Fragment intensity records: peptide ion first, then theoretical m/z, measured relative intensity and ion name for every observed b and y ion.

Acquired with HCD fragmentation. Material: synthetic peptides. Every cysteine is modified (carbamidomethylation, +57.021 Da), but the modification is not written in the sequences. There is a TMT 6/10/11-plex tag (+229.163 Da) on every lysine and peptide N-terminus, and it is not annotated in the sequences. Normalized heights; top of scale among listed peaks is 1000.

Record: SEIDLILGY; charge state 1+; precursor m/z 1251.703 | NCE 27
317.202[10] = b1
446.245[50] = b2
559.329[100] = b3
674.356[420] = b4
787.440[540] = b5
900.524[1000] = b6
1013.608[730] = b7
1070.630[250] = b8

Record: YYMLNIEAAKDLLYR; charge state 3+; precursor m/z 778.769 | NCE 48
175.119[820] = y1
338.182[150] = y2
393.234[1000] = b1
451.266[110] = y3
554.340[10] = y7^2+
556.297[940] = b2
564.350[780] = y4
589.858[30] = y8^2+
679.377[80] = y5
687.337[700] = b3
800.421[290] = b4
885.979[30] = b11^2+
914.464[300] = b5
971.537[60] = y14^2+
1027.548[30] = b6
1036.635[10] = y6
1107.672[30] = y7
1156.591[30] = b7
1178.709[50] = y8
1227.628[20] = b8
1307.752[20] = y9
1420.836[20] = y10

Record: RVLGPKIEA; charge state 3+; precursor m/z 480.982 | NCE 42
193.639[1000] = b1^2+
219.098[97] = y2
243.174[183] = b2^2+
299.716[118] = b3^2+
328.226[376] = b4^2+
376.753[301] = b5^2+
485.340[151] = b2
555.382[570] = b6^2+
598.424[301] = b3
655.445[215] = b4
689.440[151] = y4
752.498[602] = b5
786.492[204] = y5
843.514[247] = y6
956.598[108] = y7
1055.666[75] = y8

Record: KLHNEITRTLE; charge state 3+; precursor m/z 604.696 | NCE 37
148.060[286] = y1
261.145[262] = y2
294.218[524] = b1^2+
350.760[405] = b2^2+
419.289[679] = b3^2+
476.311[357] = b4^2+
540.832[1000] = b5^2+
556.788[107] = y9^2+
587.428[286] = b1
597.374[417] = b6^2+
619.341[226] = y5
647.898[262] = b7^2+
700.512[71] = b2
732.425[357] = y6
861.468[250] = y7
975.511[583] = y8
1112.569[262] = y9
1225.654[167] = y10

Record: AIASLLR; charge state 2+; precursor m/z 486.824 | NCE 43
175.119[930] = y1
288.203[70] = y2
301.207[380] = b1
401.287[30] = y3
414.291[290] = b2
485.328[460] = b3
488.319[50] = y4
559.356[120] = y5
572.361[1000] = b4
672.440[140] = y6
685.445[270] = b5

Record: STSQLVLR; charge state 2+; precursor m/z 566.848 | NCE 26
175.119[1000] = y1
288.203[50] = y2
317.202[180] = b1
387.271[20] = y3
418.250[60] = b2
500.355[40] = y4
505.282[60] = b3
633.341[300] = b4
715.446[80] = y6
746.425[510] = b5
816.494[160] = y7
845.493[670] = b6
958.577[520] = b7

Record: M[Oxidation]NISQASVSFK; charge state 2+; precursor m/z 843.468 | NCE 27
376.276[720] = y1
377.206[430] = b1
491.249[230] = b2
523.344[470] = y2
604.333[580] = b3
610.376[1000] = y3
691.365[130] = b4
709.445[280] = y4
796.477[690] = y5
819.423[230] = b5
867.514[530] = y6
890.460[210] = b6
977.492[140] = b7
995.572[240] = y7
1076.561[160] = b8
1082.604[570] = y8
1195.688[130] = y9
1309.731[220] = y10

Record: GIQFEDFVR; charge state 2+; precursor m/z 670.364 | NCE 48
175.119[1000] = y1
274.187[120] = y2
287.192[580] = b1
400.276[500] = b2
421.256[720] = y3
528.334[680] = b3
536.283[160] = y4
665.325[30] = y5
675.403[170] = b4
804.445[90] = b5
812.394[40] = y6
919.472[370] = b6
940.452[20] = y7
1066.541[10] = b7

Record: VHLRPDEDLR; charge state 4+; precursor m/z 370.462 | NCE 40
175.119[400] = y1
233.652[100] = b2^2+
245.832[30] = b4^3+
288.203[1000] = y2
316.526[170] = b6^3+
329.239[500] = b1
368.245[40] = b4^2+
372.680[20] = y6^2+
384.204[20] = y9^3+
403.230[70] = y3
450.730[20] = y7^2+
466.298[170] = b2
474.285[150] = b6^2+
507.272[50] = y8^2+
532.273[40] = y4
538.806[10] = b7^2+
579.382[20] = b3
596.320[10] = b8^2+
647.299[20] = y5
744.352[60] = y6

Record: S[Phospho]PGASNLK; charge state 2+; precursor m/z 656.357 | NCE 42
376.276[1000] = y1
397.169[790] = b1
458.277[140] = y7^2+
489.360[410] = y2
551.243[70] = b3
603.403[310] = y3
622.280[60] = b4
690.435[440] = y4
761.472[250] = y5
818.493[230] = y6
915.546[980] = y7

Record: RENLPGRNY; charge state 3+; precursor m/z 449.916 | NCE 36
182.081[80] = y1
193.639[100] = b1^2+
258.161[90] = b2^2+
296.124[20] = y2
303.653[100] = y5^2+
315.182[320] = b3^2+
371.724[160] = b4^2+
386.271[20] = b1
420.250[70] = b5^2+
448.761[270] = b6^2+
452.225[20] = y3
509.247[230] = y4
526.812[30] = b7^2+
606.299[1000] = y5
629.357[90] = b3
719.383[70] = y6
742.441[50] = b4
833.426[50] = y7
896.515[20] = b6
962.469[30] = y8